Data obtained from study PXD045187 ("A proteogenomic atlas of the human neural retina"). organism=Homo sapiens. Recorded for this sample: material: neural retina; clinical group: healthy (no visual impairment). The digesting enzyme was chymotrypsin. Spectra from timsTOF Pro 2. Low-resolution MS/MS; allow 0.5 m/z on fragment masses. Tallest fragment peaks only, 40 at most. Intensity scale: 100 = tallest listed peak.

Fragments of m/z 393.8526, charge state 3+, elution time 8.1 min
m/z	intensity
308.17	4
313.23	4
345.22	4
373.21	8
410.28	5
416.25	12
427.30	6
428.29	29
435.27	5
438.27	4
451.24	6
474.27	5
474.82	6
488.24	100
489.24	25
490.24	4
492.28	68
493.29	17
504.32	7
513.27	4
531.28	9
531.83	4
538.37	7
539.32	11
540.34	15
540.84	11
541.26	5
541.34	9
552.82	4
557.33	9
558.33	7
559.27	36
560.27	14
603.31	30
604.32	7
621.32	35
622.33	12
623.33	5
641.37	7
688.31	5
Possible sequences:
1) SREDAEGRLM[Oxidation], probability 0.99
Elemental formula: C45H78N16O19S
Precursor mass error: +0.8 ppm
Share of listed intensity explained: 58%
Protein's organism: Homo sapiens
Precursor neutral mass: 1178.536 Da
Peptide ends: one end was not made by the enzyme
Order not fixed by the main ion series: S1-D4, L9-M10
Peaks accounted for: 435.27 -> y3, 492.28 -> y4, 621.32 -> y5, 488.24 -> b4, 559.27 -> b5, 688.31 -> b6, 451.24 -> b8^2, 474.27 -> y4-H2O, 489.24 -> b4 13C, 493.29 -> y4 13C, 560.27 -> b5 13C, 622.33 -> y5 13C